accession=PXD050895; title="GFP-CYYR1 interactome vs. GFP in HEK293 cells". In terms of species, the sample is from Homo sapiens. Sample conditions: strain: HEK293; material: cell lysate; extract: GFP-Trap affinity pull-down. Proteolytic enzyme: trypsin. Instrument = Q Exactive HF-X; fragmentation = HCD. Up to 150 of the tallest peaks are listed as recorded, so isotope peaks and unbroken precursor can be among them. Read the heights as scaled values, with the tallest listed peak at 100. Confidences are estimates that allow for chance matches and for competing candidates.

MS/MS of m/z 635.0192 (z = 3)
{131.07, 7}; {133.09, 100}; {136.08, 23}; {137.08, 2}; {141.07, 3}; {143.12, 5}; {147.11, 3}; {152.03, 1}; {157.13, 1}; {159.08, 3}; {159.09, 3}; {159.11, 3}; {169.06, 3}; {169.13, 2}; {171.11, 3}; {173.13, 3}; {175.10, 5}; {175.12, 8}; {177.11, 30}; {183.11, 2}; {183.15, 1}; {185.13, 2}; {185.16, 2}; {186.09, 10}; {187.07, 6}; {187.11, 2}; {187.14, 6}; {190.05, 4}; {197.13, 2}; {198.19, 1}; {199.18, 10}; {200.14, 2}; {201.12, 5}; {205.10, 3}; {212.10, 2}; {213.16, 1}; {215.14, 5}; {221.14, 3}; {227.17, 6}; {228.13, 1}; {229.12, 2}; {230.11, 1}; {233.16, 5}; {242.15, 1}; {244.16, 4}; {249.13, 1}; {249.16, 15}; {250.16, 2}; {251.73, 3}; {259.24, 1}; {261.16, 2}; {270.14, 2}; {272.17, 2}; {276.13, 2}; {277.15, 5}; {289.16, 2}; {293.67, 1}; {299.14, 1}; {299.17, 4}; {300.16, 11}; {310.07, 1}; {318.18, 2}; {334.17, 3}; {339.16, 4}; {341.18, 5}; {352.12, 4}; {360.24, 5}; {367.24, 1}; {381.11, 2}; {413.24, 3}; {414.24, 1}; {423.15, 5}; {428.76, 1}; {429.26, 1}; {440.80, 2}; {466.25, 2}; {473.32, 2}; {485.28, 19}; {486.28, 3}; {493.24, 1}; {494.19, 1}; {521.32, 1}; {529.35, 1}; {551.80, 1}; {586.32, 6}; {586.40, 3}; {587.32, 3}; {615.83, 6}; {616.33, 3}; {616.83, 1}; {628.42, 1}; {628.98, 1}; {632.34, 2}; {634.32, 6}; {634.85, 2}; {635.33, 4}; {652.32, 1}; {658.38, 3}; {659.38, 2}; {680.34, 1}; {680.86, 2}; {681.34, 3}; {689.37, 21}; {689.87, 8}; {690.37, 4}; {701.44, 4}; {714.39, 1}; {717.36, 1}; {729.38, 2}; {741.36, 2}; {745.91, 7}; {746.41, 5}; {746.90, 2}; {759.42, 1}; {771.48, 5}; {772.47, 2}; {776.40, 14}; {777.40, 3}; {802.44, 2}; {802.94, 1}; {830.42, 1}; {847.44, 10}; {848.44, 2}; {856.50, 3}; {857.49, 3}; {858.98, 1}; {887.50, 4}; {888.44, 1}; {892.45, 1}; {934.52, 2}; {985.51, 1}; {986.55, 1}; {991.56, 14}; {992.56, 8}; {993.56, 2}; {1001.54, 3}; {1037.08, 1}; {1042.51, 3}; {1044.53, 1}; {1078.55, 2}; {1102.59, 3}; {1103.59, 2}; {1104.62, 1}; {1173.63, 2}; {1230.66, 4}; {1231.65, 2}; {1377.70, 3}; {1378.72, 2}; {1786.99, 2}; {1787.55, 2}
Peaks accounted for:
  147.11 y(1)
  159.08 a(2)
  159.09 Imm-W
  169.06 b(2)-H2O
  187.07 b(2)
  272.17 a(3)
  300.16 b(3)
  360.24 y(3)
  413.24 b(4)
  414.24 b(4) 13C
  473.32 y(4)
  551.80 y(9) 2+
  586.40 y(5)
  615.83 y(11) 2+
  680.86 y(12)-NH3 2+
  689.37 y(12) 2+
  689.87 y(12) 2+ 13C
  690.37 y(12) 2+ 13C2
  701.44 y(6)
  745.91 y(13) 2+
  746.41 y(13) 2+ 13C
  802.44 y(14) 2+
  802.94 y(14) 2+ 13C
  858.98 y(15) 2+
  887.50 y(7)
  1001.54 y(8)
  1102.59 y(9)
  1103.59 y(9) 13C
  1173.63 y(10)
  1230.66 y(11)
  1231.65 y(11) 13C
  1377.70 y(12)
Putative IDs: {"GQ(deam)LLIFGATNWDLIGRK": "95%"}
Elemental formula: C88H139N23O24; Theoretical neutral mass: 1902.0363 Da; Backbone bonds with an ion: 14 of 16; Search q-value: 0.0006; Organism: Homo sapiens; Stretches of unproven order: G1-Q2, G15-R16